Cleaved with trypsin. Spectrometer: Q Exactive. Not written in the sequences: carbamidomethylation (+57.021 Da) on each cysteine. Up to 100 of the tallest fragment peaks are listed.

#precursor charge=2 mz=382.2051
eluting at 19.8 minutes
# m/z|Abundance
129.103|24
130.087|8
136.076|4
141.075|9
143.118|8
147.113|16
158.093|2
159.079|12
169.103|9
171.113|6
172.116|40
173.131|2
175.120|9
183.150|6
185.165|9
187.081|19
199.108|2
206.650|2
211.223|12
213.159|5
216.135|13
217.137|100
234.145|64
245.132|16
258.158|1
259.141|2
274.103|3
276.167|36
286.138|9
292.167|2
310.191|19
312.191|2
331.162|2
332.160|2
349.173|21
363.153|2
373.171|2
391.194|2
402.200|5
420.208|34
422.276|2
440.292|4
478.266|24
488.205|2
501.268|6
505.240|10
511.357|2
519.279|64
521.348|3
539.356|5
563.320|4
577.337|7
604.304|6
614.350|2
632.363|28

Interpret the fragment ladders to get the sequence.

The precursor appears at m/z 382.2051 with charge 2+; its neutral mass is 762.396 Da.

y series | from C-terminus | start H2O + H+ (19.018):
y1 147.113: +128.095 = K
y2 234.145: +87.032 = S
y3 349.173: +115.028 = D
y4 420.208: +71.035 = A
y5 519.279: +99.071 = V
y6 632.363: +113.084 = L/I
From: last y ion; to: whole peptide (MH+); difference: 131.04 = M

The peptide that matches is MLVADSK, with a calculated mass of 762.395 Da. Note that the steps do not separate L from I.

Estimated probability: 0.99
Identified fragments: [(129.103, "y1-H2O"), (130.087, "y1-NH3"), (143.118, "internal VA-CO"), (147.113, "y1"), (171.113, "internal VA"), (185.165, "internal LV-CO"), (213.159, "internal LV"), (216.135, "y2-H2O"), (217.137, "a2"), (234.145, "y2"), (245.132, "b2"), (274.103, "internal ADS"), (286.138, "internal VAD"), (331.162, "y3-H2O"), (349.173, "y3"), (373.171, "internal VADS"), (402.200, "y4-H2O"), (420.208, "y4"), (501.268, "y5-H2O"), (519.279, "y5"), (614.350, "y6-H2O"), (632.363, "y6")]